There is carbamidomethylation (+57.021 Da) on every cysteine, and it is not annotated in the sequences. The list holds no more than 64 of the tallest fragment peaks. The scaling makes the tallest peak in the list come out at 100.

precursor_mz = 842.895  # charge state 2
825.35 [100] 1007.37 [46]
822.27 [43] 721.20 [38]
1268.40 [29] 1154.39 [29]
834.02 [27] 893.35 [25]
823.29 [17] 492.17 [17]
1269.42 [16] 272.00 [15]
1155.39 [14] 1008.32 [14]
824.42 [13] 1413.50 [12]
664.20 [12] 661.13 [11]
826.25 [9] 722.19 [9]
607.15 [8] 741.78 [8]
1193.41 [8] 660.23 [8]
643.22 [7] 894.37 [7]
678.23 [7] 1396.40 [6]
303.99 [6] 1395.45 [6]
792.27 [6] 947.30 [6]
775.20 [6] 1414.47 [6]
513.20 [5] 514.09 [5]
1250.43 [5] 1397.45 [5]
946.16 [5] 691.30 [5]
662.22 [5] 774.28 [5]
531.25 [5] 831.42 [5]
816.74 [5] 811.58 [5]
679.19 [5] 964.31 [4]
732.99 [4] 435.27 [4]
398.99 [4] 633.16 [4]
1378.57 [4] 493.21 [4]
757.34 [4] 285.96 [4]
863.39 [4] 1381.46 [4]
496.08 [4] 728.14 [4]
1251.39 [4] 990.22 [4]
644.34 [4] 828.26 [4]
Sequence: MATLNFNATGGDGYPR (almost certain)
Modifications: none
Monoisotopic mass: 1683.7675 Da
Source protein: Protein UshA (ushA, P07024)
Species: Escherichia coli
Fragment annotation:
| m/z | ion |
|---|---|
| 272.00 | y(2) |
| 285.96 | b(3)-H2O |
| 303.99 | b(3) |
| 435.27 | y(3) |
| 492.17 | y(4) |
| 493.21 | y(4) isotope |
| 513.20 | b(5)-H2O |
| 531.25 | b(5) |
| 607.15 | y(5) |
| 660.23 | b(6)-H2O |
| 661.13 | b(6)-NH3 |
| 662.22 | b(6)-NH3 isotope |
| 664.20 | y(6) |
| 678.23 | b(6) |
| 691.30 | y(13)++ |
| 721.20 | y(7) |
| 722.19 | y(7) isotope |
| 741.78 | y(14)++ |
| 774.28 | b(7)-H2O |
| 775.20 | b(7)-NH3 |
| 792.27 | b(7) |
| 822.27 | y(8) |
| 823.29 | y(8) isotope |
| 834.02 | p-H2O++ |
| 863.39 | b(8) |
| 893.35 | y(9) |
| 894.37 | y(9) isotope |
| 947.30 | b(9)-NH3 |
| 964.31 | b(9) |
| 1007.37 | y(10) |
| 1008.32 | y(10) isotope |
| 1154.39 | y(11) |
| 1155.39 | y(11) isotope |
| 1193.41 | b(12) |
| 1268.40 | y(12) |
| 1269.42 | y(12) isotope |
| 1381.46 | y(13) |
| 1395.45 | b(14)-H2O |
| 1396.40 | b(14)-NH3 |
| 1397.45 | b(14)-NH3 isotope |
| 1413.50 | b(14) |
| 1414.47 | b(14) isotope |

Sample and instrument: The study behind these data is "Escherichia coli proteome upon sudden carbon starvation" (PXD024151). Organism: Escherichia coli. Experimental condition: material: cells. Proteins were subjected to digestion with trypsin. Mass spectrometer LTQ Orbitrap Elite, fragmentation CID. Low-resolution MS/MS; allow 0.5 m/z on fragment masses.